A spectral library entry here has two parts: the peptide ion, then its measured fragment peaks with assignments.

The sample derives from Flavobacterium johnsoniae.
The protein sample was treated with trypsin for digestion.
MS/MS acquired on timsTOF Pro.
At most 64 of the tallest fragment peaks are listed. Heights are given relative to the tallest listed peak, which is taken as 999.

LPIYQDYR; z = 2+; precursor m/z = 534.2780
211.141 : 67 (b2)
246.130 : 33
272.156 : 33
304.145 : 28
311.138 : 32
324.225 : 30 (b3)
338.179 : 437 (y2)
346.180 : 35
361.197 : 47
365.668 : 54
374.211 : 70
391.230 : 51
404.680 : 43
407.149 : 33
408.162 : 51
418.205 : 46
420.140 : 33
449.167 : 187
450.157 : 79
453.206 : 61 (y3)
458.228 : 44
463.214 : 55
469.286 : 43 (b4-H2O)
469.726 : 53
489.796 : 37
491.234 : 35
502.757 : 65
507.219 : 35
510.140 : 42
511.110 : 37
511.133 : 95
542.232 : 34
559.315 : 32
581.265 : 156 (y4)
583.276 : 35
589.311 : 34
592.240 : 35
608.293 : 41
610.294 : 27
611.265 : 33
615.339 : 28 (b5)
617.295 : 181
710.291 : 56
727.281 : 34
727.303 : 28 (y5-NH3)
730.475 : 31
733.199 : 39
744.330 : 999 (y5)
754.325 : 30
755.312 : 32
773.373 : 42
780.313 : 30
792.387 : 30
809.483 : 28
824.382 : 82
857.415 : 778 (y6)
859.382 : 39
868.519 : 30
883.455 : 32
886.439 : 53
937.466 : 46
953.508 : 35
954.466 : 955 (y7)
1067.547 : 263 (precursor)
Chance of being right: 99%

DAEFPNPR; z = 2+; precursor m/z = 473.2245
192.075 : 29
212.099 : 30
231.111 : 23
270.109 : 23
272.169 : 74 (y2)
285.123 : 20
292.169 : 28
311.158 : 32
316.113 : 51 (b3)
316.121 : 30
316.152 : 47
316.172 : 29
329.159 : 21
357.154 : 106
360.196 : 33
385.220 : 59
386.212 : 57 (y3)
392.229 : 29
413.166 : 43
413.180 : 45
427.161 : 22
447.700 : 27
449.225 : 22
462.211 : 58
463.183 : 29 (b4)
466.242 : 121 (y4-NH3)
483.268 : 999 (y4)
493.748 : 71
497.759 : 29
500.196 : 23
530.260 : 25
533.283 : 27
544.273 : 29
544.297 : 60
554.245 : 22
560.235 : 24 (b5)
562.316 : 73
562.329 : 25
577.249 : 21
579.789 : 25
582.234 : 27
591.327 : 61
601.308 : 23
602.290 : 25
603.301 : 39
612.310 : 44
619.319 : 86
630.338 : 523 (y5)
646.344 : 25
655.308 : 21
660.369 : 32
669.265 : 27
692.345 : 27
703.879 : 36
704.404 : 115
717.314 : 28
732.398 : 42
733.412 : 32
734.400 : 29
741.367 : 133 (y6-H2O)
759.382 : 400 (y6)
769.364 : 30
840.393 : 71
872.441 : 32
Chance of being right: 99%

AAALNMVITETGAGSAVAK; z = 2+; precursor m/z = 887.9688
218.149 : 67 (y2)
299.172 : 102 (ALN internal)
327.198 : 92 (b4)
345.155 : 55 (NMV internal)
390.193 : 73
424.223 : 61 (b5-NH3)
427.207 : 59
430.246 : 63
438.178 : 58
441.245 : 115 (b5)
442.175 : 59
459.203 : 192
476.200 : 67
497.287 : 84
497.303 : 105
516.217 : 56
527.259 : 85
530.274 : 79
532.306 : 168 (y6)
547.343 : 73
555.255 : 77 (b6-NH3)
572.286 : 161 (b6)
573.287 : 234
597.341 : 57
634.251 : 74
643.357 : 139 (a7)
645.780 : 64
654.329 : 450 (b7-NH3)
659.339 : 67 (y14-NH3++)
660.367 : 331 (y8)
671.348 : 254 (b7)
673.352 : 135
673.384 : 58
689.260 : 63
725.369 : 65
747.348 : 59
757.440 : 75
761.416 : 263 (y9)
784.436 : 296 (b8)
786.445 : 81
816.839 : 73
846.406 : 60
866.350 : 68
869.952 : 67
878.360 : 81
878.421 : 76
883.775 : 69
885.479 : 84 (b9)
902.497 : 115
943.488 : 92
962.492 : 81
973.495 : 121 (y11-H2O)
991.506 : 632 (y11)
996.524 : 68 (b10-H2O)
1015.534 : 78
1104.590 : 727 (y12)
1107.598 : 71
1203.656 : 104 (y13)
1335.696 : 67
1448.730 : 69 (y15)
1756.921 : 196
1773.926 : 601
1776.949 : 239
1777.906 : 999
Chance of being right: 99%